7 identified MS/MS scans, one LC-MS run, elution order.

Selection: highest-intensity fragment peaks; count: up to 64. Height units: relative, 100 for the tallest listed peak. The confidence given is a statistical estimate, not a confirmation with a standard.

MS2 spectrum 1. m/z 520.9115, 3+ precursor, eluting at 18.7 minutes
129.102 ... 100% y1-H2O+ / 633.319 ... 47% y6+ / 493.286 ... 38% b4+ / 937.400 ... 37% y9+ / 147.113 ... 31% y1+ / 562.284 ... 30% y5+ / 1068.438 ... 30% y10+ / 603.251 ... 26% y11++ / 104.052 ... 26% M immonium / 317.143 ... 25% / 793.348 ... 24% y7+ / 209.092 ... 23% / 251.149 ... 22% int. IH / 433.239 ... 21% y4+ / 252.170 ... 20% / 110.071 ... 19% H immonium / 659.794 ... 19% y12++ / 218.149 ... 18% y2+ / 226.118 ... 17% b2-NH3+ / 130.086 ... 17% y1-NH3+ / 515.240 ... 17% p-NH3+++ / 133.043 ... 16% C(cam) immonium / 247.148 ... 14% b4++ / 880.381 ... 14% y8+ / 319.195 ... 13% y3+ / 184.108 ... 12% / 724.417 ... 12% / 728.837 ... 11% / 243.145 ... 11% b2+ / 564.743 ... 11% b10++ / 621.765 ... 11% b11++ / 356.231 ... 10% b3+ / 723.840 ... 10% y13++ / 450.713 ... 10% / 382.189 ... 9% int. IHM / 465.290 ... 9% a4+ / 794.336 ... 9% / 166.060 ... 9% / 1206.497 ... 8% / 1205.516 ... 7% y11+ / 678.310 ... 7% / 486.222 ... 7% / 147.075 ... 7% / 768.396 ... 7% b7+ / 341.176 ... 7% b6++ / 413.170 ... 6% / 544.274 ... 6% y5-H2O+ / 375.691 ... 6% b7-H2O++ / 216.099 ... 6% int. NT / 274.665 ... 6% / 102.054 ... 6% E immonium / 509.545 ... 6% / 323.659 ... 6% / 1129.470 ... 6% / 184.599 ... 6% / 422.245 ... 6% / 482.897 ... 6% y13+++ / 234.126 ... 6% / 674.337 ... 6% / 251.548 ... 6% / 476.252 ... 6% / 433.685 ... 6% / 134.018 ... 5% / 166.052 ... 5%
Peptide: NKIHMGSC[Carbamidomethyl]AENTAK
Posterior probability: 0.99
PTMs: carbamidomethylation on C8; Molecular formula: C62H105N21O22S2; Protein match: Acetyl-CoA acetyltransferase, mitochondrial (ACAT1, P24752); Position in protein: 189-202

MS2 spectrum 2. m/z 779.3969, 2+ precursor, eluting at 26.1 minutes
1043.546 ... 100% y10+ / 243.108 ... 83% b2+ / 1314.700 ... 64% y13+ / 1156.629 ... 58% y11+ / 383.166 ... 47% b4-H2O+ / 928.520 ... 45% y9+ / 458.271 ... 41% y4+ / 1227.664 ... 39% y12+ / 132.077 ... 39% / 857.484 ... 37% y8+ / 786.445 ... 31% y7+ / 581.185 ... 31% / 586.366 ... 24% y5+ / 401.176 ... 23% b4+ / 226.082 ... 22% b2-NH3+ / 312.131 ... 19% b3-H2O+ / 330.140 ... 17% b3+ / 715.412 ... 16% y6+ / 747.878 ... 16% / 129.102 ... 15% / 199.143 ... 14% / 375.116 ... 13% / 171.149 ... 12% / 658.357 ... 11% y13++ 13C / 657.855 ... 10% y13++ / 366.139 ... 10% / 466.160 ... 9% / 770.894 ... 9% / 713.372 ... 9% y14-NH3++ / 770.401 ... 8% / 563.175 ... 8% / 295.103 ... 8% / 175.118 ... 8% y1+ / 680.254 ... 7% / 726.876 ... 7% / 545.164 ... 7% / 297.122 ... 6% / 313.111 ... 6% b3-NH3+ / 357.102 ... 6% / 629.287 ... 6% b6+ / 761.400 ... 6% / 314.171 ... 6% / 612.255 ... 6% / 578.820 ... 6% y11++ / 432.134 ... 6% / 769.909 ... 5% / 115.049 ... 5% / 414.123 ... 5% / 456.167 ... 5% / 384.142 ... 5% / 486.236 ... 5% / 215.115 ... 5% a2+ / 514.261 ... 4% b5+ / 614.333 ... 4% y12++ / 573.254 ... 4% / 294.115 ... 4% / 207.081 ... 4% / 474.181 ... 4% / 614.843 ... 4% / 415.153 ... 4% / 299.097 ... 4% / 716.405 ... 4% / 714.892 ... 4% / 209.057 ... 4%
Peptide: NQSAIDAAAEKPSVR at M+1
Posterior probability: 0.90
PTMs: none; Molecular formula: C64H109N21O24; Protein match: Branched-chain alpha-ketoacid dehydrogenase kinase (BCKDK, O14874); Position in protein: 55-69

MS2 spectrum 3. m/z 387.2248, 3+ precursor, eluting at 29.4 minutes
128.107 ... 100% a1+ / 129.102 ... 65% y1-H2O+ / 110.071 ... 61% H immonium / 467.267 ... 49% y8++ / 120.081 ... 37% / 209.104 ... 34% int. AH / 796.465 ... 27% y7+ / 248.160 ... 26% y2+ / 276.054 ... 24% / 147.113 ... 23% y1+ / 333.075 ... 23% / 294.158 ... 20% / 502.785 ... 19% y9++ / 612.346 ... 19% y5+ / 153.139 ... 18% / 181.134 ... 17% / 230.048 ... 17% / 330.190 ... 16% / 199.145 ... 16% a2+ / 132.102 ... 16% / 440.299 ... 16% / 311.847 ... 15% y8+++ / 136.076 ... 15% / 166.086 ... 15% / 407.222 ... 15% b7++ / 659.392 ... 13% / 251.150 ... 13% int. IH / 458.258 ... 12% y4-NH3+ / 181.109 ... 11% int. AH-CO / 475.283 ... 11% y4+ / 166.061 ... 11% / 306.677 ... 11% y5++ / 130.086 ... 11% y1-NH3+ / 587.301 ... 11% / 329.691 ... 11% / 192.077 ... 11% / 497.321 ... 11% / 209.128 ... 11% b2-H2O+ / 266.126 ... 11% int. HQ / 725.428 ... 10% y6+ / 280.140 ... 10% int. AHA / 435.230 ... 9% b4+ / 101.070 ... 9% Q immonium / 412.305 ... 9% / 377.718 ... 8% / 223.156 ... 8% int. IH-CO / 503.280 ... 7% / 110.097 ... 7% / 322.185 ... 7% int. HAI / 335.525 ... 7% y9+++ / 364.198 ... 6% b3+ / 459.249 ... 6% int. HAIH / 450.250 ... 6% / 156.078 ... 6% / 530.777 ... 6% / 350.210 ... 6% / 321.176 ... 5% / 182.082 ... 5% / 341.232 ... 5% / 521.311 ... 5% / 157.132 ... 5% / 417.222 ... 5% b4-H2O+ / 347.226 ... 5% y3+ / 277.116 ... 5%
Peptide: [Acetyl]-LAHAIHQVTK
Posterior probability: 0.99
PTMs: acetylation on the N-terminus; Molecular formula: C52H86N16O14; Protein match: Aspartate aminotransferase, mitochondrial (GOT2, P00505); Position in protein: 421-430

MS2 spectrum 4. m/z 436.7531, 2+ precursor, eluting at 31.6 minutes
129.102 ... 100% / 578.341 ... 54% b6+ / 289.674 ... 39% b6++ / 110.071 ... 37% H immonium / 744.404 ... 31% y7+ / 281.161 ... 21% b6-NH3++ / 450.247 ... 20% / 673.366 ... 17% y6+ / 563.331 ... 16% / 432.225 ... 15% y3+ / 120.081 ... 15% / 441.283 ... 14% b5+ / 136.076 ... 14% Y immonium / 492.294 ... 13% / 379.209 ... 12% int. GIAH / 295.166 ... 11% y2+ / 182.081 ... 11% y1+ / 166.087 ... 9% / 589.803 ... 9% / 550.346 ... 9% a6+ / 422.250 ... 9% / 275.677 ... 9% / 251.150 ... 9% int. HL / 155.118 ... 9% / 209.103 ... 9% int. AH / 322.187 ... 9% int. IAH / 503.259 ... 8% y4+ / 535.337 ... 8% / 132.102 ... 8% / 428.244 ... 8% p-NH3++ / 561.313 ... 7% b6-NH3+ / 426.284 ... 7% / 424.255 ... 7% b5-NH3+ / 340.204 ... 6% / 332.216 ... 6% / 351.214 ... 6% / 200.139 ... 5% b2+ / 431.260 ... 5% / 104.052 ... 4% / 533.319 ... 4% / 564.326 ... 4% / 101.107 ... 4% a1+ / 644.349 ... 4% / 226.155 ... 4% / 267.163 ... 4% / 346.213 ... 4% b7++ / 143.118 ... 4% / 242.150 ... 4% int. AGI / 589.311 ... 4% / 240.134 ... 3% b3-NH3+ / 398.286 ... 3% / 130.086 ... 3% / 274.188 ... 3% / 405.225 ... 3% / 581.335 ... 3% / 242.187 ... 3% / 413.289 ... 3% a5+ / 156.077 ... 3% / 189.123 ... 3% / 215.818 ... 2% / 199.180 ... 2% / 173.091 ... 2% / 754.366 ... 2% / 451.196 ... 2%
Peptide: KAGIAHLY
Posterior probability: 0.95
PTMs: none; Molecular formula: C41H65N11O10

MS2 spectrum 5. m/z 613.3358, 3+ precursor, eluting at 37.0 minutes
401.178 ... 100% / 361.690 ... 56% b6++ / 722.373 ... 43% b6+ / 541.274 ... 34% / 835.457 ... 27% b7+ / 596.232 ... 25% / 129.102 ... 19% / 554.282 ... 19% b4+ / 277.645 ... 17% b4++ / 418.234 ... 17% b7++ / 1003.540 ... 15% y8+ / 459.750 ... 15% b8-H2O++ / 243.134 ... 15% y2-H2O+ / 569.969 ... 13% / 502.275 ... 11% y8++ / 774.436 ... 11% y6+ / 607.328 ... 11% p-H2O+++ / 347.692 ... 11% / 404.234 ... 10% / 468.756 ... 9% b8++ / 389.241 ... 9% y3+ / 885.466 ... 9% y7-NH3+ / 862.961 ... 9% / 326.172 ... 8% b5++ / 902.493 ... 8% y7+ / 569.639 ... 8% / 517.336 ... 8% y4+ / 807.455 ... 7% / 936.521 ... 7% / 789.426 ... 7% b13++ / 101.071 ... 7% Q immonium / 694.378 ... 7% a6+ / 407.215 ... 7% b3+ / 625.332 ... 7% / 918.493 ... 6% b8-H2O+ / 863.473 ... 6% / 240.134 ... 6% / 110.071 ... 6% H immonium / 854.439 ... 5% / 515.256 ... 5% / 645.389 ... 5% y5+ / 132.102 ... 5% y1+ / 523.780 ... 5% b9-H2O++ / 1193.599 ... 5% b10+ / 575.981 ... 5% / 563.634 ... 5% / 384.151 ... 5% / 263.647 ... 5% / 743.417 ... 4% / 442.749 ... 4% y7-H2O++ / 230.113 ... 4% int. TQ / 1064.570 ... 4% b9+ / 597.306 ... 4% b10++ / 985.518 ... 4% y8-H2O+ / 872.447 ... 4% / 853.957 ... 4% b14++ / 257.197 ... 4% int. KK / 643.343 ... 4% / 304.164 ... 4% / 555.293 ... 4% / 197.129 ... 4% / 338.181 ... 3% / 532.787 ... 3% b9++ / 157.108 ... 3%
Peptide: [Acetyl]-AHRFPALTQEQKKEL
Posterior probability: 0.99
PTMs: acetylation on the N-terminus; Molecular formula: C82H132N24O24; Protein match: Fructose-bisphosphate aldolase B (ALDOB, P05062); Position in protein: 2-16

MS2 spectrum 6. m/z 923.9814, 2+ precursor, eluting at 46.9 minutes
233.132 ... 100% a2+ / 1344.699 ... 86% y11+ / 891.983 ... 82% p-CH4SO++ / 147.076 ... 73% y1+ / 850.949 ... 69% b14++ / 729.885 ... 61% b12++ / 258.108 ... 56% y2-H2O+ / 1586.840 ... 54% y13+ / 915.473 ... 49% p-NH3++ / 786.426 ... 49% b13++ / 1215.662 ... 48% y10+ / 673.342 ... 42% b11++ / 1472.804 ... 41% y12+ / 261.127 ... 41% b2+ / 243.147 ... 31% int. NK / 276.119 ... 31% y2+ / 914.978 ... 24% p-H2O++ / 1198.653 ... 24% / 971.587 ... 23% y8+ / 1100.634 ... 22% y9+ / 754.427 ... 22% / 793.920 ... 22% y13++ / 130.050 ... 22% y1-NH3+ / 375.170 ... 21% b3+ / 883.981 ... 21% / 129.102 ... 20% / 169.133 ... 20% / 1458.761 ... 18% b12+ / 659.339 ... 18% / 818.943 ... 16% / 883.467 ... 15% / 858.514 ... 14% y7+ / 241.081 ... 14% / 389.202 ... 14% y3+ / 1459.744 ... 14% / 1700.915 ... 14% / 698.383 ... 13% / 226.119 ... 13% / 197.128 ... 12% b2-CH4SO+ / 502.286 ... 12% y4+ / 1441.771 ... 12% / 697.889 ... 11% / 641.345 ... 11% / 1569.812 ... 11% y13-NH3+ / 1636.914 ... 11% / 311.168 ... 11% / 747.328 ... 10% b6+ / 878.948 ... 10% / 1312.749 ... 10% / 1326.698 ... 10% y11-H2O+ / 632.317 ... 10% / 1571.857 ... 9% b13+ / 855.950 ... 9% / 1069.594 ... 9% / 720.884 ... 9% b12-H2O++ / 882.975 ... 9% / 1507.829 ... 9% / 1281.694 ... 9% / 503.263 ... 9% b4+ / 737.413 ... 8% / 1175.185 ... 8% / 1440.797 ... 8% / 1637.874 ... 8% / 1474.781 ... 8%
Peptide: M[Oxidation]INKEDELRTVLLEQ
Posterior probability: 0.99
PTMs: oxidation on M1; Molecular formula: C78H135N21O28S; Protein match: NAD kinase 2, mitochondrial (NADK2, Q4G0N4); Position in protein: 428-442

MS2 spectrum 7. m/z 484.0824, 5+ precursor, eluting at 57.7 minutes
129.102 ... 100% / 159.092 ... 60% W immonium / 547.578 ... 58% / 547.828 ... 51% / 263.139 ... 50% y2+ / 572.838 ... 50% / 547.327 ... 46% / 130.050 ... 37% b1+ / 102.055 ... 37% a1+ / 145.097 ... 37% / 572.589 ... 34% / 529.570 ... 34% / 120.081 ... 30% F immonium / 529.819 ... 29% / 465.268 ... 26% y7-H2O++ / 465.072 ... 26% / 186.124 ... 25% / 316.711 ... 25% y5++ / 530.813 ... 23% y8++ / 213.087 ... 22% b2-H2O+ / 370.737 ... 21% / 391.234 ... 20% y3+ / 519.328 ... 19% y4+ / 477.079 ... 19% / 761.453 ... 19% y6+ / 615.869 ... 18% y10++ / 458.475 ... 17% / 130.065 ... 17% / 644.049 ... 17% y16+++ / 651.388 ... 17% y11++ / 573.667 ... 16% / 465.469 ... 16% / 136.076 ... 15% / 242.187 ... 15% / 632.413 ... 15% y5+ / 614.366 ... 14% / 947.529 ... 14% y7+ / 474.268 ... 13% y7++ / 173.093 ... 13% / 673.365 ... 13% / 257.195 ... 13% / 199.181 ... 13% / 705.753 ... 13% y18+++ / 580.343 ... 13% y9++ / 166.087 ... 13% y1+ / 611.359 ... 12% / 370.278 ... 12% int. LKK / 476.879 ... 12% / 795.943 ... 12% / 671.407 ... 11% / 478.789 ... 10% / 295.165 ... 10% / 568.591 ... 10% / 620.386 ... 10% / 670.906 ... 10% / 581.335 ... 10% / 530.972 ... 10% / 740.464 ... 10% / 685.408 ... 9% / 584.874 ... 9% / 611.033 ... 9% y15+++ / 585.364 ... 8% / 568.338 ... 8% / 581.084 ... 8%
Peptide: [Acetyl]-STAGKVIKC[Carbamidomethyl]KAAVLWELKKPF
Posterior probability: 0.99
PTMs: acetylation on the N-terminus and carbamidomethylation on C9; Molecular formula: C113H186N28O28S

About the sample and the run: Species sampled: Homo sapiens. MS2 fragmentation method: HCD.